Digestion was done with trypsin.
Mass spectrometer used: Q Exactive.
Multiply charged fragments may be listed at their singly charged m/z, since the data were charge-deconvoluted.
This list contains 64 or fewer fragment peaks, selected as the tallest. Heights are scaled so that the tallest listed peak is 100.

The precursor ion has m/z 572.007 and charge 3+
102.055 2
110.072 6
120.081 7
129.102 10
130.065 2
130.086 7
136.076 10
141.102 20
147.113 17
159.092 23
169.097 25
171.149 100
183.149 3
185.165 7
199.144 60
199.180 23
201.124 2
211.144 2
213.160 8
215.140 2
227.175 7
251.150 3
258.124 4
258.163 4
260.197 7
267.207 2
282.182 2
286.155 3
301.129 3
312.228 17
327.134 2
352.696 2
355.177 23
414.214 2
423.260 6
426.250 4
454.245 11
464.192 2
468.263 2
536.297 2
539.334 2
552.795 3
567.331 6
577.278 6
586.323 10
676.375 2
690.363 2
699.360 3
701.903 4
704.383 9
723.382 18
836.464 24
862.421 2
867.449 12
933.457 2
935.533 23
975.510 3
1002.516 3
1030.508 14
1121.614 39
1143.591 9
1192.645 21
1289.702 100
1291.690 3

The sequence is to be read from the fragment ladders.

Precursor (3+) at m/z 572.007: neutral mass 1712.999 Da.

y ions read from the C-terminal end; the starting point is water plus a proton (19.018):
y1 147.113: +128.095 = K
y2 260.197: +113.084 = L/I
y3 423.260: +163.063 = Y
y4 586.323: +163.063 = Y
y5 723.382: +137.059 = H
y6 836.464: +113.082 = L/I
y7 935.533: +99.069 = V
y8 1121.614: +186.081 = W
y9 1192.645: +71.031 = A
y10 1289.702: +97.057 = P
Delta (MH+ - last y): 424.30 = a stretch of undetermined residues

Reading from the N-terminal end, the b series starts at a proton (1.007):
b2 199.144: +198.137 = maybe V + V
b3 312.228: +113.084 = L/I

Joining the ladders at b 312.228 and y 1289.702: 113.08 = L/I

Reading, N- to C-terminus: [gap 198.137]LLPAWVLHYYLK (unresolved stretches are given as masses). L = Leu or Ile.

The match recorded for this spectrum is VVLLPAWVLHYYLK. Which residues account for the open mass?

Gap 198.137 -> VV (198.137)
Its calculated mass is 1713.002 Da, and the precursor gives 1712.999.

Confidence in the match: almost certain, 99%
Assignments: 110.072 Imm-H, 129.102 y1-H2O, 130.086 y1-NH3, 136.076 Imm-Y, 141.102 int PA-CO, 147.113 y1, 159.092 Imm-W, 169.097 int PA, 171.149 a2, 183.149 int LP-CO, 185.165 int VL-CO, 199.144 b2, 199.180 int LL-CO, 211.144 int LP, 213.160 int VL, 227.175 int LL, 251.150 int LH, 258.124 int AW, 260.197 y2, 282.182 int LPA, 286.155 int WV, 301.129 int HY, 312.228 b3, 327.134 int YY, 355.177 int PAW, 414.214 int LHY, 423.260 y3, 454.245 int PAWV, 464.192 int HYY, 468.263 int LPAW, 536.297 int WVLH, 552.795 y8-NH3++, 567.331 int PAWVL, 577.278 int LHYY, 586.323 y4, 701.903 y11++, 704.383 int PAWVLH, 723.382 y5, 836.464 y6, 935.533 y7, 1121.614 y8, 1192.645 y9, 1289.702 y10